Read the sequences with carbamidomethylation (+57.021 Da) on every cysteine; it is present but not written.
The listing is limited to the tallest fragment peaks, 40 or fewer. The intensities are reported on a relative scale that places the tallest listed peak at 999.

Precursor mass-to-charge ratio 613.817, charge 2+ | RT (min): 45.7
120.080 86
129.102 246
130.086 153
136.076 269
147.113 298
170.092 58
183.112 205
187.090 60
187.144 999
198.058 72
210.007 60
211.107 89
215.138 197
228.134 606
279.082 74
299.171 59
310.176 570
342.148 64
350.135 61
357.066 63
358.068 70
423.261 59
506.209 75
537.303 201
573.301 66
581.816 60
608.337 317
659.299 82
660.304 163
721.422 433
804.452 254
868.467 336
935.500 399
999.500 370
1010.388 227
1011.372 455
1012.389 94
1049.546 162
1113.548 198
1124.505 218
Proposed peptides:
1) INMM(+15.99)LANLYK	0.99
Formula: C54H91N13O15S2; Calculated mass: 1225.6199 Da; Share of listed intensity explained: 59%; Cleavages seen: 9 of 9; Protein's organism: Homo sapiens; Neutral mass: 1225.619 Da
Ion assignments:
y1	147.113
y2	310.176
y3	423.261
y4	537.303
y5	608.337
y6	721.422
y7	868.467
y8	999.500
y9	1113.548
b2	228.134
b4	506.209
y1-H2O	129.102
y1-NH3	130.086
y8-CH4SO	935.500
y9-CH4SO	1049.546
b2-NH3	211.107
b3-NH3	342.148
prec-CH4SO(2+)	581.816
internal MM(+15.99)	279.082
internal LAN	299.171
imm. Y	136.076

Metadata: Sample species: Homo sapiens. The digesting enzyme was trypsin. Fragmented using HCD.